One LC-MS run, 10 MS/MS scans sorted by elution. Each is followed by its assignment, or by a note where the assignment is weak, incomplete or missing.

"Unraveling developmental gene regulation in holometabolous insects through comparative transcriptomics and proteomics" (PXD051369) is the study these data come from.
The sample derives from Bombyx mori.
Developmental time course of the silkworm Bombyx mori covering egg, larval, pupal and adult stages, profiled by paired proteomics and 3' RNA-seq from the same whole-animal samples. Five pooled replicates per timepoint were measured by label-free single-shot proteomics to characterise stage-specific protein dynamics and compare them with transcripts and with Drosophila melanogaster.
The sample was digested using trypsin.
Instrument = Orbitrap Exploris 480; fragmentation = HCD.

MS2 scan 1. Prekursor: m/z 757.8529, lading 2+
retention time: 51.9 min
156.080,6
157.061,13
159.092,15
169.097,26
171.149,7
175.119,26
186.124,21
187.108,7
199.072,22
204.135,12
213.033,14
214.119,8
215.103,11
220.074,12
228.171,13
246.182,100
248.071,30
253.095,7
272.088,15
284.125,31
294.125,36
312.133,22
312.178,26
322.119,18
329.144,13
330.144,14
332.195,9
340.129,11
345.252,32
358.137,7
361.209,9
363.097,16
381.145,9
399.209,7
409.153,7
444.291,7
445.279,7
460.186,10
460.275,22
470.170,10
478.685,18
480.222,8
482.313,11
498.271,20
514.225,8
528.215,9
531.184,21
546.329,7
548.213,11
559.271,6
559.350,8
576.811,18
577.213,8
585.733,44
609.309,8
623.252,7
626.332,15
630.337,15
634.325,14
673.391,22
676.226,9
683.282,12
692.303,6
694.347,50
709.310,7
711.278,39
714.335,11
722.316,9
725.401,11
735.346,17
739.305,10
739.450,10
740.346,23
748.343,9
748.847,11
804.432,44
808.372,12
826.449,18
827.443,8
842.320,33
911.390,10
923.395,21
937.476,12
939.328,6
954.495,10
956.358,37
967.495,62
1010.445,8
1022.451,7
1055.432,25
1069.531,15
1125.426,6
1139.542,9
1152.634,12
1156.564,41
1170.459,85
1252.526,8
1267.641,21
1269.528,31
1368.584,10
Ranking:
#1 SC[+57.0215]DK[+57.0215]YMNVDVVK [0.75]
Precursor neutral mass: 1513.691 Da
Fragment assignments:
y2 +VK: 246.182
y3 +V: 345.252
y4 +D: 460.275
y5 +V: 559.350
y6 +N: 673.391
y7 +M: 804.432
y8 +Y: 967.495
y9^2 +K[+57.0215]: 576.811
y10 +D: 1267.641
y10^2: 634.325
y11^2 +C[+57.0215]: 714.335
b2 +SC[+57.0215]: 248.071
b3 +D: 363.097
b4 +K[+57.0215]: 548.213
b5 +Y: 711.278
b6 +M: 842.320
b7 +N: 956.358
b7^2: 478.685
b8 +V: 1055.432
b8^2: 528.215
b9 +D: 1170.459
b9^2: 585.733
b10 +V: 1269.528
b11 +V: 1368.584
y2-18: 228.171
b4-17: 531.184
b7-17: 939.328
b7-17^2: 470.170
a2: 220.074
a5: 683.282
prec-18^2: 748.847
int NV-28: 186.124
int VD-28: 187.108
int NV: 214.119
int VD: 215.103
int NVD: 329.144
int YMN: 409.153
int MNVD: 460.186

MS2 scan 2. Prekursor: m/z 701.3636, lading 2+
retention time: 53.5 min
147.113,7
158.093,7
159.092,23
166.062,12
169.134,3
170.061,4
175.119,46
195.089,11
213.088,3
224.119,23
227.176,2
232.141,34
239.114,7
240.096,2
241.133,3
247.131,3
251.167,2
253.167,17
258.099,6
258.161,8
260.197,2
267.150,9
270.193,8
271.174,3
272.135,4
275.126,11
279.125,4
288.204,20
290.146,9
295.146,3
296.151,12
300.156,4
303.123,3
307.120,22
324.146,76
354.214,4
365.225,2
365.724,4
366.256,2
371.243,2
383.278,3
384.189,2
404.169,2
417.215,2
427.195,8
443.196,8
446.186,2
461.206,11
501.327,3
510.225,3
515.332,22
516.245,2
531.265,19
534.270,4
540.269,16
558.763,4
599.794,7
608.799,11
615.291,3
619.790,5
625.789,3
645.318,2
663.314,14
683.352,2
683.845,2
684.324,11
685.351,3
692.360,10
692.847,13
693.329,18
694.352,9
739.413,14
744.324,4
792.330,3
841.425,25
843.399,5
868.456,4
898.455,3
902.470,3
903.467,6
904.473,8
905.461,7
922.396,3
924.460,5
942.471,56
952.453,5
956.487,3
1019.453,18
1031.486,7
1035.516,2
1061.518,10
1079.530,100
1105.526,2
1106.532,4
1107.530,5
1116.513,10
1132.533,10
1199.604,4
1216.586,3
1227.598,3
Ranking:
#1 IRLPSGDEM[+31.9898]PVR [0.90]
Elemental formula: C58H100N18O20S; Mass error: +3.2 ppm; Precursor neutral mass: 1400.713 Da
Fragment assignments:
y1 +R: 175.119
y3 +PV: 371.243
y4 +M[+31.9898]: 534.270
y5 +E: 663.314
y8 +SGD: 922.396
y9 +P: 1019.453
y9^2: 510.225
y10 +L: 1132.533
b2 +IR: 270.193
b3 +L: 383.278
b7: 739.413
b8 +E: 868.456
b9 +M[+31.9898]: 1031.486
b9^2: 516.245
b11 +PV: 1227.598
y1-17: 158.093
y3-17: 354.214
b2-17: 253.167
prec-18^2: 692.360
prec-17^2: 692.847

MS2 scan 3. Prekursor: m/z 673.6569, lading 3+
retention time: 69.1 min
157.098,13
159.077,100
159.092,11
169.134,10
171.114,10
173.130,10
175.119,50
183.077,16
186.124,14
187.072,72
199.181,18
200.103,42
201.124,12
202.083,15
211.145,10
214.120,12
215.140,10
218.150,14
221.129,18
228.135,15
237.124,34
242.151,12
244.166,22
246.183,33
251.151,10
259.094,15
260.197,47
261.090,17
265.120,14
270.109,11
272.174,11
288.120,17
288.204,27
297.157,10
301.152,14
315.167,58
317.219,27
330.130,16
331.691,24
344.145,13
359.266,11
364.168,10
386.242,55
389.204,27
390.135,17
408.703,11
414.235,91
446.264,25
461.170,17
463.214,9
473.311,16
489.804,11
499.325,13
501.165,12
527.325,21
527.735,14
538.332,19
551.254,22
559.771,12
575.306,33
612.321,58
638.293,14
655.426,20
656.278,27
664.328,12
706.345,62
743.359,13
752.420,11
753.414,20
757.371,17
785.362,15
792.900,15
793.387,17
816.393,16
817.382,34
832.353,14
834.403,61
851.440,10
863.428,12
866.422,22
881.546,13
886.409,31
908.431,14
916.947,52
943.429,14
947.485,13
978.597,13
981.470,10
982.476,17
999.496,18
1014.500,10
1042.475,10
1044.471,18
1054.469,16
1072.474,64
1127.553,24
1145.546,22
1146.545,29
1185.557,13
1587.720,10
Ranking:
#1 GETFVH[+57.0215]TNELQMEEAVK [0.65]
#2 GETFVHTNE[+57.0215]LQMEEAVK [0.10]
Precursor neutral mass: 2017.949 Da
Fragment assignments, taking the likeliest candidate:
y2 +VK: 246.183
y3 +A: 317.219
y4 +E: 446.264
y5 +E: 575.306
y6 +M: 706.345
y7 +Q: 834.403
y8 +L: 947.485
y12^2: 743.359
y14^2 +FV: 866.422
y15^2 +T: 916.947
y16^2 +E: 981.470
b2 +GE: 187.072
b3 +T: 288.120
b8: 943.429
b9 +E: 1072.474
b10 +L: 1185.557
y7-18: 816.393
y7-17: 817.382
y7-18^2: 408.703
y15-17^2: 908.431
b3-18: 270.109
b8-18^2: 463.214
b9-18: 1054.469
b9-18^2: 527.735
a2: 159.077
a9: 1044.471
int EEA: 330.130
int MEE: 390.135
int MEEA: 461.170

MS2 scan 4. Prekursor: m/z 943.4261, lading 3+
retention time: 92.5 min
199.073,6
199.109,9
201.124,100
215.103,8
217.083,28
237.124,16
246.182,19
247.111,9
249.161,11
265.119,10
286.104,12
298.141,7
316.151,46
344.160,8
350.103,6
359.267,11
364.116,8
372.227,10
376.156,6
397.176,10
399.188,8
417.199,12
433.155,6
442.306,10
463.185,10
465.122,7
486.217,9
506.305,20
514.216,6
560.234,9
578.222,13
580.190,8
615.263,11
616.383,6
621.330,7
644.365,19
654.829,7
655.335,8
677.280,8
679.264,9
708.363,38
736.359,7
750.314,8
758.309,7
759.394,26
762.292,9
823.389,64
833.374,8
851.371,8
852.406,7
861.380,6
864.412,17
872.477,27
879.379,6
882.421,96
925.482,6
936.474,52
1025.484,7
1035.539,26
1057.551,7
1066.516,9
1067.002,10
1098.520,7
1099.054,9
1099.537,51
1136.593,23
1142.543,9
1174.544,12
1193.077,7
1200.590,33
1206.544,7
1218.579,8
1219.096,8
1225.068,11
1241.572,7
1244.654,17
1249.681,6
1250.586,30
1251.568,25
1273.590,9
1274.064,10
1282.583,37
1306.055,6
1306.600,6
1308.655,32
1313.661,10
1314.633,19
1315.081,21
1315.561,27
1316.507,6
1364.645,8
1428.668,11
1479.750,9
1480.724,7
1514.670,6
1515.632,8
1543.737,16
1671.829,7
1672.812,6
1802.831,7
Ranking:
#1 TVDTSEMVM[+31.9898]MKDDLTYLDSDM[+15.9949]LVK [0.30]
#2 TVDTSEMVMM[+31.9898]KDDLTYLDSDM[+15.9949]LVK [0.30]
#3 TVDTSEM[+31.9898]VMMKDDLTYLDSDM[+15.9949]LVK [0.30]
Precursor neutral mass: 2827.256 Da
Fragment assignments, taking the likeliest candidate:
y2 +VK: 246.182
y3 +L: 359.267
y4 +M[+15.9949]: 506.305
y5 +D: 621.330
y6 +S: 708.363
y7 +D: 823.389
y8 +L: 936.474
y9 +Y: 1099.537
y10 +T: 1200.590
y11 +L: 1313.661
y13 +DD: 1543.737
y14 +K: 1671.829
y20^2: 1206.544
b2 +TV: 201.124
b3 +D: 316.151
b4 +T: 417.199
b13^2: 758.309
y4-64: 442.306
y6-64: 644.365
y7-64: 759.394
y8-64: 872.477
y9-64: 1035.539
y10-64: 1136.593
y11-64: 1249.681
y20-64^2: 1174.544
b3-18: 298.141
b4-18: 399.188
b5-18: 486.217
b6-18: 615.263
int SDM[+15.9949]: 350.103
int DM[+15.9949]L: 376.156
int DTSE: 433.155
int SDM[+15.9949]L: 463.185

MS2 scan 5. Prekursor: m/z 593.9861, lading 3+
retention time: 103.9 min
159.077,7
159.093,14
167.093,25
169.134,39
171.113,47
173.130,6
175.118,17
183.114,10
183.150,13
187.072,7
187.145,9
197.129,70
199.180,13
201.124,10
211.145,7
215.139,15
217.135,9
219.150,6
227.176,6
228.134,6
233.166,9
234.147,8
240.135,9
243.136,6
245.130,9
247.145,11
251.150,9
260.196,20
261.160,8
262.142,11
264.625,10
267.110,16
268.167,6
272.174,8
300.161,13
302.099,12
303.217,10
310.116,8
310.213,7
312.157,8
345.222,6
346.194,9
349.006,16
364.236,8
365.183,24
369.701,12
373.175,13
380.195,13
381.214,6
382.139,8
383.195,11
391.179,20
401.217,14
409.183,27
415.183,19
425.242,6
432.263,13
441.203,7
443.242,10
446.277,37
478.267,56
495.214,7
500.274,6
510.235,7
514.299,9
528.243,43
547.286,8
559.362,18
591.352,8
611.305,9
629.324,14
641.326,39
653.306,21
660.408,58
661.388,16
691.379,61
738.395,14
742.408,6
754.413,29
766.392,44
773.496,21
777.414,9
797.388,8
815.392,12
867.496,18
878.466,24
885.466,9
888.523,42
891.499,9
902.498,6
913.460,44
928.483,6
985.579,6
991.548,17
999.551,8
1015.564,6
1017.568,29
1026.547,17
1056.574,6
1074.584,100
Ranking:
#1 VDH[+57.0215]PFLFLILHEDK [0.50]
#2 [+57.0215]-VDHPFLFLILHEDK [0.15]
#3 VD[+57.0215]HPFLFLILHEDK [0.05]
Precursor neutral mass: 1778.936 Da
Fragment assignments, taking the likeliest candidate:
y2 +DK: 262.142
y4 +HE: 528.243
y4^2: 264.625
y5 +L: 641.326
y6 +I: 754.413
y7 +L: 867.496
b3 +VDH[+57.0215]: 409.183
b5 +PF: 653.306
b6 +L: 766.392
b7 +F: 913.460
b8 +L: 1026.547
y3-18: 373.175
y4-18: 510.235
y7-18^2: 425.242
a6: 738.395
a7: 885.466
int ILH: 364.236
int LHE: 380.195
int HED: 382.139

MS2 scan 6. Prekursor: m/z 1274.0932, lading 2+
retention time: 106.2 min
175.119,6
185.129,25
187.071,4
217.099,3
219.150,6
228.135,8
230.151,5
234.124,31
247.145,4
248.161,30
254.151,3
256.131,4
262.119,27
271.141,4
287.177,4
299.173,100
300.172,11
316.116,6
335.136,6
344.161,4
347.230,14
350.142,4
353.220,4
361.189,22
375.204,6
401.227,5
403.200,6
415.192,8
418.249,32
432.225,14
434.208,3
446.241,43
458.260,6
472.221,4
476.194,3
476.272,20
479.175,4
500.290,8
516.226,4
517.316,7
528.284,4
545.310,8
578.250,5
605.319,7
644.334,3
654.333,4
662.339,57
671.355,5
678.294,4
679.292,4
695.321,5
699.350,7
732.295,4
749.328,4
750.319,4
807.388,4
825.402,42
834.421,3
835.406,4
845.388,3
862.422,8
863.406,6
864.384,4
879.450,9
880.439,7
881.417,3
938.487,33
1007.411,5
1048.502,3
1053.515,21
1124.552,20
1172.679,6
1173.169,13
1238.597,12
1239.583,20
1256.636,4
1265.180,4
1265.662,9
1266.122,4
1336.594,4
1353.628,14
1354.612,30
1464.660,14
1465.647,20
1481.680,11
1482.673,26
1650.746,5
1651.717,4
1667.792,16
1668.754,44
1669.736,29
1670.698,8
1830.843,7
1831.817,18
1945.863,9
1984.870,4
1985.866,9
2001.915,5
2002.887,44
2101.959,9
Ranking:
#1 AINFVGNYWQDN[+0.9840]ADLYGEEVTK [0.98]
Elemental formula: C115H163N27O39; Mass error: +4.6 ppm; Precursor neutral mass: 2546.172 Da
Fragment assignments:
y2 +TK: 248.161
y3 +V: 347.230
y4 +E: 476.272
y5 +E: 605.319
y6 +G: 662.339
y7 +Y: 825.402
y8 +L: 938.487
y9 +D: 1053.515
y10 +A: 1124.552
y11 +N[+0.9840]: 1239.583
y12 +D: 1354.612
y13 +Q: 1482.673
y14 +W: 1668.754
y15 +Y: 1831.817
y16 +N: 1945.863
y17 +G: 2002.887
y18 +V: 2101.959
b2 +AI: 185.129
b3 +N: 299.173
b4 +F: 446.241
b5 +V: 545.310
b8 +GNY: 879.450
y2-18: 230.151
y4-18: 458.260
y6-18: 644.334
y7-18: 807.388
y12-18: 1336.594
y13-18: 1464.660
y13-17: 1465.647
y14-18: 1650.746
y14-17: 1651.717
y17-18: 1984.870
y17-17: 1985.866
b5-17: 528.284
b7-17: 699.350
b8-17: 862.422
b9-17: 1048.502
a4: 418.249
a5: 517.316
int N[+0.9840]A: 187.071
int FV-28: 219.150
int IN: 228.135
int NF-28: 234.124
int FV: 247.145
int NF: 262.119
int VGN: 271.141
int GEE: 316.116
int GNY: 335.136
int NFV: 361.189
int INF: 375.204
int VGNY: 434.208

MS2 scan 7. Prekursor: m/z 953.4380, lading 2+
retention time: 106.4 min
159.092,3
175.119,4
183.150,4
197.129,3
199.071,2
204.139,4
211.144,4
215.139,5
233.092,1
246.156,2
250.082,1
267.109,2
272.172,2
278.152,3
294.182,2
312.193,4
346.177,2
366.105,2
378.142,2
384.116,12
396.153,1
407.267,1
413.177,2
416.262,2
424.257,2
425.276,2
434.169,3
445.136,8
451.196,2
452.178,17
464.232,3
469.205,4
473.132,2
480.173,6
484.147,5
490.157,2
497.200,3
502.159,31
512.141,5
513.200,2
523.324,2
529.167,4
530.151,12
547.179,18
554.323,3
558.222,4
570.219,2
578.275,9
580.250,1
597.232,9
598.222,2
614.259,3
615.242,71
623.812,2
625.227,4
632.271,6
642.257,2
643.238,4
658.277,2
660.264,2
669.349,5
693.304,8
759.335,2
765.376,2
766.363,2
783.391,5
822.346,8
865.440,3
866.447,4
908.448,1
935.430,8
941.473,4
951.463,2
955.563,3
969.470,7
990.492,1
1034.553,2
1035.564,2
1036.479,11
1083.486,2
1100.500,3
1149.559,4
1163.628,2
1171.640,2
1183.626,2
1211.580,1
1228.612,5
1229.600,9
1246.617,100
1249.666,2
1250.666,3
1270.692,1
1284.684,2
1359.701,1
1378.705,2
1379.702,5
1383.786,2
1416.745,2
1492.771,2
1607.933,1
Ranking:
#1 YD[-18.0106]DNGIPLTLEDNWMK [0.45]
#2 YDD[-18.0106]NGIPLTLEDNWMK [0.45]
Precursor neutral mass: 1904.861 Da
Fragment assignments, taking the likeliest candidate:
y2 +MK: 278.152
y3 +W: 464.232
y4 +N: 578.275
y5 +D: 693.304
y6 +E: 822.346
y7 +L: 935.430
y8 +T: 1036.479
y9 +L: 1149.559
y10 +P: 1246.617
y10^2: 623.812
y11 +I: 1359.701
b4: 490.157
b5 +G: 547.179
b6 +I: 660.264
y10-18: 1228.612
y10-17: 1229.600
b4-17: 473.132
b5-18: 529.167
b5-17: 530.151
b6-18: 642.257
b6-17: 643.238
a2: 233.092
a6: 632.271
int PLT-18: 294.182
int PLT: 312.193
int D[-18.0106]DNG: 384.116
int IPLT: 425.276
int PLTLE: 554.323
int PLTLED: 669.349
imm. W: 159.092

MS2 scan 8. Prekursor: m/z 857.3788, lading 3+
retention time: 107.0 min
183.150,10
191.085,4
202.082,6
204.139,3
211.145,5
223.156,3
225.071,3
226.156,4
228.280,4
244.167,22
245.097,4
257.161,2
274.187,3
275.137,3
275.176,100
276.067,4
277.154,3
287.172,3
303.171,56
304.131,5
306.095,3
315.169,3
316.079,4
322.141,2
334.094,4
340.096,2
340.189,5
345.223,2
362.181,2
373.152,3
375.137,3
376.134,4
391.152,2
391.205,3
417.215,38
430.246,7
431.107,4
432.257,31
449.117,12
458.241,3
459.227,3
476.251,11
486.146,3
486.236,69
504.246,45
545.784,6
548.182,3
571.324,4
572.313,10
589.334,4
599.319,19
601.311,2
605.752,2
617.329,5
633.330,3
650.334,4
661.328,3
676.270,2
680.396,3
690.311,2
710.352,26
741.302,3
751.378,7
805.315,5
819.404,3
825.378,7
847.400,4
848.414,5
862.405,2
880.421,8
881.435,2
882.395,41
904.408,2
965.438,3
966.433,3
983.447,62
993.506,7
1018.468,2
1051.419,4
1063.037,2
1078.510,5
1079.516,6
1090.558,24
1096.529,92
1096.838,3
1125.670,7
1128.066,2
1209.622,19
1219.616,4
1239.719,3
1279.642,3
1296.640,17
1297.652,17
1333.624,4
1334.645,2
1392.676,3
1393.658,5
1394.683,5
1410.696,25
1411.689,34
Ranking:
#1 [+42.0106]-MC[+57.0215]DVKPM[+15.9949]MWNEPLETGYWPK [0.20]
#2 [+42.0106]-MC[+57.0215]DVKPMM[+15.9949]WNEPLETGYWPK [0.20]
Precursor neutral mass: 2569.115 Da
Fragment assignments, taking the likeliest candidate:
y2 +PK: 244.167
y3 +W: 430.246
y5 +GY: 650.334
y6 +T: 751.378
y7 +E: 880.421
y8 +L: 993.506
y9 +P: 1090.558
y9^2: 545.784
y10 +E: 1219.616
b2 +[+42.0106]-MC[+57.0215]: 334.094
b3 +D: 449.117
b4 +V: 548.182
b5 +K: 676.270
b8 +PM[+15.9949]M: 1051.419
y2-18: 226.156
y7-18: 862.405
b2-18: 316.079
b3-18: 431.107
a2: 306.095

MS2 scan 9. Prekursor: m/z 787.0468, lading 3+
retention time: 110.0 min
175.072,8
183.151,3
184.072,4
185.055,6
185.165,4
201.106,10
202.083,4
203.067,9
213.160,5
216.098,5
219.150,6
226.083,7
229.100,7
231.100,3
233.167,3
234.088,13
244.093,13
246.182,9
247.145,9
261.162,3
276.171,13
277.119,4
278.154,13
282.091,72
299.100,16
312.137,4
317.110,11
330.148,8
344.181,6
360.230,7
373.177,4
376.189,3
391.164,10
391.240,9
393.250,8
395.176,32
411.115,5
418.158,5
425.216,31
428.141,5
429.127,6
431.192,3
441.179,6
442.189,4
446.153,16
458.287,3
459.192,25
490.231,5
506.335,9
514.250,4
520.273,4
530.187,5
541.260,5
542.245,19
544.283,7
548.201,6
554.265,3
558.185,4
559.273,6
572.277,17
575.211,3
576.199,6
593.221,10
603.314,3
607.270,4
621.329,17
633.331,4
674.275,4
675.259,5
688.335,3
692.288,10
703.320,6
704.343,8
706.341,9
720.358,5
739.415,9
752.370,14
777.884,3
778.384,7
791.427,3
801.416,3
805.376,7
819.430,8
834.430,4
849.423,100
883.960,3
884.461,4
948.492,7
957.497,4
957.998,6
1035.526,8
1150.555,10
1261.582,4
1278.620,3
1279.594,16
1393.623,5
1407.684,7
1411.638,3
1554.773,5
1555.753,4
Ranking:
#1 NSN[+0.9840]EFVIFKEDSVPMTEIMK [0.70]
#2 N[+0.9840]SNEFVIFKEDSVPMTEIMK [0.25]
Precursor neutral mass: 2358.119 Da
Fragment assignments, taking the likeliest candidate:
y2 +MK: 278.154
y3 +I: 391.240
y5 +TE: 621.329
y6 +M: 752.370
y7 +P: 849.423
y7^2: 425.216
y8 +V: 948.492
y9 +S: 1035.526
y10 +D: 1150.555
y11 +E: 1279.594
y12 +K: 1407.684
y12^2: 704.343
y13^2 +F: 777.884
y14^2 +I: 834.430
y15^2 +V: 883.960
y16^2 +F: 957.497
b2 +NS: 202.083
b3 +N[+0.9840]: 317.110
b4 +E: 446.153
b5 +F: 593.221
b6 +V: 692.288
b7 +I: 805.376
b12: 1411.638
y5-18: 603.314
y11-18: 1261.582
b2-18: 184.072
b2-17: 185.055
b3-18: 299.100
b4-18: 428.141
b4-17: 429.127
b5-18: 575.211
b5-17: 576.199
b6-18: 674.275
b6-17: 675.259
b12-18: 1393.623
a4: 418.158
int SN[+0.9840]-28: 175.072
int VI-28: 185.165
int PM-28: 201.106
int SN[+0.9840]: 203.067
int VI: 213.160
int FV-28: 219.150
int PM: 229.100
int TE: 231.100
int IF-28: 233.167
int FV: 247.145
int IF: 261.162
int FK: 276.171
int EF: 277.119
int PMT-18: 312.137
int PMT: 330.148
int TEI: 344.181
int FVI: 360.230
int EFV: 376.189
int PMTE: 459.192
int PMTEI: 572.277
int PMTEIM: 703.320
y15^2 isotope: 884.461
y16^2 isotope: 957.998

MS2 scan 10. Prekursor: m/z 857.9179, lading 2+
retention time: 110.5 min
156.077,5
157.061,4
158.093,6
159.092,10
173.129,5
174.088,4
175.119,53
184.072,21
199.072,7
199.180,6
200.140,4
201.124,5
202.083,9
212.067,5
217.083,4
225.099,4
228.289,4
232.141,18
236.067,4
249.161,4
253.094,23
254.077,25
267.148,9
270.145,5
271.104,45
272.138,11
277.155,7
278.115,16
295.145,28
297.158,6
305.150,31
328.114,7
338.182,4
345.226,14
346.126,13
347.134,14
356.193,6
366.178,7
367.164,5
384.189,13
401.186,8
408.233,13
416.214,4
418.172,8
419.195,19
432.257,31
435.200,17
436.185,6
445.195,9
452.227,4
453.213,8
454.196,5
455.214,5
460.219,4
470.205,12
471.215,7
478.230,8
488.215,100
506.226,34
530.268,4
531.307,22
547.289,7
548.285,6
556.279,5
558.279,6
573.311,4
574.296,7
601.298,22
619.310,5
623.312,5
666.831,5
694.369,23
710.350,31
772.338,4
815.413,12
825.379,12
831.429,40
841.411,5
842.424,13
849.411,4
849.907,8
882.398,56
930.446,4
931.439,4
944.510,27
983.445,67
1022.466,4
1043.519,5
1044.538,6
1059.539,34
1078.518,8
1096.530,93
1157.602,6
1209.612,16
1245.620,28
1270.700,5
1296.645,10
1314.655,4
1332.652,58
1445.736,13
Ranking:
#1 [+27.9949]-LYNSILTGDYDSAVR [0.90]
Elemental formula: C75H115N19O27; Mass error: +0.2 ppm; Precursor neutral mass: 1713.821 Da
Fragment assignments:
y1 +R: 175.119
y3 +AV: 345.226
y4 +S: 432.257
y5 +D: 547.289
y6 +Y: 710.350
y7 +D: 825.379
y8 +G: 882.398
y9 +T: 983.445
y10 +L: 1096.530
y11 +I: 1209.612
y12 +S: 1296.645
b2 +[+27.9949]-LY: 305.150
b3 +N: 419.195
b4 +S: 506.226
b5 +I: 619.310
y1-17: 158.093
y10-18: 1078.518
b3-18: 401.186
b4-18: 488.215
b5-18: 601.298
a2: 277.155
a4: 478.230
prec-17^2: 849.411
int SI-28: 173.129
int NS-28: 174.088
int NS-18: 184.072
int SI: 201.124
int NS: 202.083
int YN: 278.115
prec-17^2 isotope: 849.907